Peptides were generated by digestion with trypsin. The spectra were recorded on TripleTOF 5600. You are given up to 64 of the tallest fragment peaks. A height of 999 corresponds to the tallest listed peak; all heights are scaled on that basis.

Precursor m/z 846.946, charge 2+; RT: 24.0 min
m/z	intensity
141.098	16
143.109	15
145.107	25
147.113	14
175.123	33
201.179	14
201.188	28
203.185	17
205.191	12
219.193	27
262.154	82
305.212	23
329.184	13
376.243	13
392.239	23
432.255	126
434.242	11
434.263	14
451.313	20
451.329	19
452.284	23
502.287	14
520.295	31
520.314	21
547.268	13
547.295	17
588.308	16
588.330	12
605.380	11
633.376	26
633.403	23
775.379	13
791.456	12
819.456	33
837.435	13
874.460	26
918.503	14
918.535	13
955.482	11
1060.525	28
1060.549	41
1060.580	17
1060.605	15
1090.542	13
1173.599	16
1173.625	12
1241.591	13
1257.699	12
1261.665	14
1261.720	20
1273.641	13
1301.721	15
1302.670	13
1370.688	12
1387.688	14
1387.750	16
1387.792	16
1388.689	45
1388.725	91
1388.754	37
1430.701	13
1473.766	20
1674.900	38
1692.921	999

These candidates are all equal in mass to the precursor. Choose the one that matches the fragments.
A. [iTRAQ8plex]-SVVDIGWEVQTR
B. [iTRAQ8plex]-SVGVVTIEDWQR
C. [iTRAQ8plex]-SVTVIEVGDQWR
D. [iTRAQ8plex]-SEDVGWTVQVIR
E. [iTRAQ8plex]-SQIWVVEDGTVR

E, i.e. [iTRAQ8plex]-SQIWVVEDGTVR.

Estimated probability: 99%
Fragment matches:
1692.92 parent
432.26 y4
1060.55 y9
175.12 y1
819.46 b4
520.30 b2
874.46 y8
633.38 b3
305.21 whole tag
392.24 b1
547.30 y5
1301.72 y11
1261.67 b8
502.29 b2-H2O
918.54 b5
775.38 y7
1173.63 y10
605.38 a3